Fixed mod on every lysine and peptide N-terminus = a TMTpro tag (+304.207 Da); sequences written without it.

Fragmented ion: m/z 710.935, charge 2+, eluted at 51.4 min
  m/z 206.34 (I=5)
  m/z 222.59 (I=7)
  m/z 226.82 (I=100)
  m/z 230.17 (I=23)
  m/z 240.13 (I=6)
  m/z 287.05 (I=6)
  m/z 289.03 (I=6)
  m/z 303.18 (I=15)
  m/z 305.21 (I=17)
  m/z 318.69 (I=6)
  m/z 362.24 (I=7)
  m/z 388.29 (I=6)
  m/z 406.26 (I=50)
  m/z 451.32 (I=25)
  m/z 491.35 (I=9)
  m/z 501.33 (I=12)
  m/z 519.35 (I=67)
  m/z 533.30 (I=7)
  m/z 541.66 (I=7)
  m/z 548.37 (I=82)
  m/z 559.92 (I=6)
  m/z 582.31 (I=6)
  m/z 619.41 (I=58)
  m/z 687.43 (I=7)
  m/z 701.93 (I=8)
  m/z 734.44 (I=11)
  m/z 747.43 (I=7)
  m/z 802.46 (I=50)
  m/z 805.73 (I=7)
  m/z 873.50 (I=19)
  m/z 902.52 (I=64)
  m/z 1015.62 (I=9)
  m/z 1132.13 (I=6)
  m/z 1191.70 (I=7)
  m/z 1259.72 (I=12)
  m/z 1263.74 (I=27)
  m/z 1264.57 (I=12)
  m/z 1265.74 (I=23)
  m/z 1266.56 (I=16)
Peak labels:
451.32 y_1 +K
548.37 y_2 +P
619.41 y_3 +A
734.44 y_4 +D
902.52 y_6 +PA
406.26 b_1 +T
519.35 b_2 +L
687.43 b_4 +PA
802.46 b_5 +D
873.50 b_6 +A
501.33 b_2-H2O
491.35 a_2
701.93 prec-H2O(2+)
305.21 intact tag
Best hit: TLPADAPK, high
PTMs: only the fixed ones
Formula: C52[13C]14H111N11[15N]4O18
Calculated mass: 1419.8583 Da
Explained intensity: 58%
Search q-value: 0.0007
Neutral mass: 1419.855 Da
Order not fixed by the main ion series: P3-A4

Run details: The protease used was trypsin. The instrument in this experiment was Orbitrap Fusion Lumos.